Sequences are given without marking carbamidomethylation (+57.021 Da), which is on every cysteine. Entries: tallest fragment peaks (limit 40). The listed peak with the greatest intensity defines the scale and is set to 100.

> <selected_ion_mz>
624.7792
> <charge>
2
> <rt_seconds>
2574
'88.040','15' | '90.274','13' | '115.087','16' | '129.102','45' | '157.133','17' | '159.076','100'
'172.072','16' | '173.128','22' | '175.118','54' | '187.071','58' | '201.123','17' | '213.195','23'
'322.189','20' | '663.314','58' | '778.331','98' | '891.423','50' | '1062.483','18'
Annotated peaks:
mz,ion
175.118,y1
663.314,y5
778.331,y6
891.423,y7
1062.483,y9
187.071,b2
88.040,a1
159.076,a2
172.072,GN internal
Top hit: DAGNLDEEVMR [secure]
Mods: none; Molecular formula: C49H81N15O21S; Precursor mass error: -1.1 ppm; Share of listed intensity explained: 73%; Bond coverage: 5 of 10; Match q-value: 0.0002

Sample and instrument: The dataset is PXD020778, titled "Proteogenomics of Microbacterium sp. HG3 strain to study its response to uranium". Species: Microbacterium sp. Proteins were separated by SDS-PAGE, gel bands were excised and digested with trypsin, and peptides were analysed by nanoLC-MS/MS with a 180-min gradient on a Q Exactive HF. Experimental condition: strain: HG3. Cleaved with trypsin. The peptides were measured on Q Exactive HF.